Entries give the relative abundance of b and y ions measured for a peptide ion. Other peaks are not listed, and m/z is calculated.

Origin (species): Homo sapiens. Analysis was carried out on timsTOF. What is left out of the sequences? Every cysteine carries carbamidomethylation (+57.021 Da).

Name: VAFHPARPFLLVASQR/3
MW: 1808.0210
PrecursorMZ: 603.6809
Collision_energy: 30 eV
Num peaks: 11
455.240 19 b4
461.247 55 y4
568.822 31 b10++
629.375 23 y11++
673.399 24 y6
674.898 41 b12++
677.901 100 y12++
746.431 20 y13++
786.483 16 y7
855.484 40 y15++
1030.604 25 y9

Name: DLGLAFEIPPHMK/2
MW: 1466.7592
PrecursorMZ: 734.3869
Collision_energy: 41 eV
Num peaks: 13
286.140 25 b3
399.224 23 b4
415.212 27 y3
470.261 20 b5
512.265 42 y4
609.318 100 y5
617.329 45 b6
722.402 20 y6
851.444 25 y7
956.509 11 b9
998.513 21 y8
1069.550 49 y9
1182.634 4 y10

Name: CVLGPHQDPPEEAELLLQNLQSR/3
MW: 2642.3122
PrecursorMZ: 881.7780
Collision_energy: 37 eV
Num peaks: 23
373.190 48 b3
373.201 100 y6++
390.210 44 y3
502.735 52 b9++
503.294 65 y4
617.337 66 y5
680.304 31 b12++
707.388 60 y12++
715.822 55 b13++
745.395 65 y6
780.343 54 b14++
836.885 64 b15++
858.479 67 y7
893.427 69 b16++
971.563 17 y8
1013.999 76 b18++
1107.561 51 y19++
1127.562 43 b20++
1136.072 49 y20++
1191.592 48 b21++
1192.614 44 y21++
1235.108 40 b22++
1413.770 41 y12

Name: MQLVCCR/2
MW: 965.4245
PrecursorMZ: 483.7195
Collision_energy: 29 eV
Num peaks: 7
260.106 21 b2
335.150 16 y2
373.190 23 b3
495.180 66 y3
594.249 80 y4
707.333 100 y5
835.391 46 y6

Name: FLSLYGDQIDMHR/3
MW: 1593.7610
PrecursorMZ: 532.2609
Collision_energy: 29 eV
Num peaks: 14
348.192 46 b3
443.218 31 y3
457.711 100 y7++
558.245 72 y4
567.753 62 y9++
624.296 55 y10++
624.339 57 b5
671.329 16 y5
724.354 47 y12++
799.388 31 y6
914.415 40 y7
971.436 37 y8
1134.500 30 y9
1247.584 7 y10

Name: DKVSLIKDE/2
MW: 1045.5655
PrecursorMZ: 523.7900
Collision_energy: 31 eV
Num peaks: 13
244.129 76 b2
263.087 32 y2
343.198 66 b3
391.182 81 y3
430.230 40 b4
504.266 100 y4
543.314 32 b5
617.350 45 y5
656.398 37 b6
704.383 40 y6
803.451 62 y7
899.520 42 b8
931.546 20 y8

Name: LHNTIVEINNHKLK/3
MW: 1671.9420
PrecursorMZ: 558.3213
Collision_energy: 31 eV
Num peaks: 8
466.241 63 b4
498.285 68 y8++
547.819 100 y9++
579.325 91 b5
604.362 71 y10++
678.393 66 b6
995.563 66 y8
1094.632 83 y9